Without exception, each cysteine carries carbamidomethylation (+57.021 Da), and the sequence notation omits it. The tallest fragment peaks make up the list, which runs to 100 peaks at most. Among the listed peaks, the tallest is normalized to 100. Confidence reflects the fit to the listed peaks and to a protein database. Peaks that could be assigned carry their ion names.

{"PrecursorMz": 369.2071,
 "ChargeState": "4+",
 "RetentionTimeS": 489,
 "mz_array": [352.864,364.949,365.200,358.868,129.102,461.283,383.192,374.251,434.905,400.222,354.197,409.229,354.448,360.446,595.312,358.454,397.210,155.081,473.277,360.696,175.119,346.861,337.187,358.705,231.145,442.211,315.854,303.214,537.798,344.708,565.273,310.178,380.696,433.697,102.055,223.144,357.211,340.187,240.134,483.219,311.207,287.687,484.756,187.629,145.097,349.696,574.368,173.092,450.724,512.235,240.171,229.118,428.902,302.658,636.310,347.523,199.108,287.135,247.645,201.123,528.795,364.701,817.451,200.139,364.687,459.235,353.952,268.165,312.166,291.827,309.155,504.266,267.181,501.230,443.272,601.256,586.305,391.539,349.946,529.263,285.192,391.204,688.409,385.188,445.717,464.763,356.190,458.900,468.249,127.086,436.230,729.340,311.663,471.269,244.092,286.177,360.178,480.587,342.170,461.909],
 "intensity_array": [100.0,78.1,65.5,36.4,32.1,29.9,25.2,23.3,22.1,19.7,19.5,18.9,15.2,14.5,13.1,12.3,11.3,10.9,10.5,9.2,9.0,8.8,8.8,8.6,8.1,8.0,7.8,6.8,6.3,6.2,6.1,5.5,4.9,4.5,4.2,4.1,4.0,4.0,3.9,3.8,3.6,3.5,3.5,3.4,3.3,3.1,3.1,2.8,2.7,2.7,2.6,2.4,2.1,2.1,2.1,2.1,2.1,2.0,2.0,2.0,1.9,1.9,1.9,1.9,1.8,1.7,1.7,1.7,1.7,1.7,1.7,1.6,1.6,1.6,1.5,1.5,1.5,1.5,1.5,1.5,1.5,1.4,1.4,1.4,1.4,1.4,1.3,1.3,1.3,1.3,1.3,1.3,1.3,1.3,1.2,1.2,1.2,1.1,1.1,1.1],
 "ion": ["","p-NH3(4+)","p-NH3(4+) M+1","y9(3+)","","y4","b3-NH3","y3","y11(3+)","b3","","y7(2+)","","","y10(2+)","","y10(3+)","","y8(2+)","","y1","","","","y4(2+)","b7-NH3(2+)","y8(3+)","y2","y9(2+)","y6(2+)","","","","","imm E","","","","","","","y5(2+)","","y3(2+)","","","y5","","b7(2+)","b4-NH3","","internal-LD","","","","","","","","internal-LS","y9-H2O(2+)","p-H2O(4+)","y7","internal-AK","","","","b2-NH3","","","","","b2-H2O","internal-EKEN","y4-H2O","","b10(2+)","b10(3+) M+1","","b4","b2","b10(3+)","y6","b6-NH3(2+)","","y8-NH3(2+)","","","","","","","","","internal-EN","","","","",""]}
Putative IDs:
1. (+43.01)-KLDEKENLSAKR - confident
Theoretical neutral mass: 1472.7947 Da | Precursor error: +3.1 ppm | Explained intensity: 57% | From protein: SUMO-activating enzyme subunit 2 (UBA2, Q9UBT2) | Position in protein: 613-624 | Stretches of unproven order: none

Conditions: The sample is from Homo sapiens. Sample details: clinical group: histologically normal; time: fetal; material: ovary; extract: basic reversed-phase peptide fractionation; method: basic reversed-phase fractionation, LTQ Orbitrap Velos; fraction: 09. The digest was prepared with trypsin. Fragmentation: HCD.